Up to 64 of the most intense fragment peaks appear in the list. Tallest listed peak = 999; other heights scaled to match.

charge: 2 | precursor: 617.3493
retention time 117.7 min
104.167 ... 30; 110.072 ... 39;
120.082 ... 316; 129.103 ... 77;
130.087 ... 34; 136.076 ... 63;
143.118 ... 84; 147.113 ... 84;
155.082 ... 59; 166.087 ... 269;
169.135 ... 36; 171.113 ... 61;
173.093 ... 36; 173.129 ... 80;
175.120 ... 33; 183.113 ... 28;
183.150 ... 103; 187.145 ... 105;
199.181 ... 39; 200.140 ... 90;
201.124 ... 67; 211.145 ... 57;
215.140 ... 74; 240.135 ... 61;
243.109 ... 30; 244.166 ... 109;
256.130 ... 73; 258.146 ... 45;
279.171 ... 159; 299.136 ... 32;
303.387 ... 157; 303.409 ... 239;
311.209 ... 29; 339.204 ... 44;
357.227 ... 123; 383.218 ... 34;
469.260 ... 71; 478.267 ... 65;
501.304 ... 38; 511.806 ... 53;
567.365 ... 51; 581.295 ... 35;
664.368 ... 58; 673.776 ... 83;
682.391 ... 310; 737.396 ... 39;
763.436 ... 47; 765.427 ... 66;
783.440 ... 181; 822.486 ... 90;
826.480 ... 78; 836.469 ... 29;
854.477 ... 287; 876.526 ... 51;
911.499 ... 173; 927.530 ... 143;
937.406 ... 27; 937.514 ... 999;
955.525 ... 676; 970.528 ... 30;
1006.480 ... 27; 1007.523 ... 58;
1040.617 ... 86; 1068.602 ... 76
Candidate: SIRPLDTATIF
Confidence: 99%
Molecular formula: C56H92N14O17
Error: +6.1 ppm
Intensity explained: 67%
Cleavages seen: 8 of 10
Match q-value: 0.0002
Protein match: Pyruvate dehydrogenase E1 component subunit beta, mitochondrial (Pdhb, Q7K5K3)
Location: 266-276
Observed mass: 1232.684 Da
Identified fragments:
937.51  b9-H2O
955.53  b9
120.08  Imm-F
682.39  b6
854.48  b8
166.09  y1
783.44  b7
279.17  y2
927.53  a9
357.23  b3
187.15  TI-CO internal
183.15  PL-CO internal
1040.62  a10
173.13  a2
826.48  a8
1068.60  b10
215.14  TI internal
469.26  b9-H2O++
201.12  b2
765.43  b7-H2O
478.27  b9++
155.08  TA-H2O internal
211.15  PL internal
567.37  b5
173.09  TA internal
383.22  b7-H2O++
836.47  b8-H2O
183.11  b2-H2O

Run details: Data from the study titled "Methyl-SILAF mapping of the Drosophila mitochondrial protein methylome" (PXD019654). Species of origin: Drosophila melanogaster. Cleaved with trypsin. Fragmented using HCD.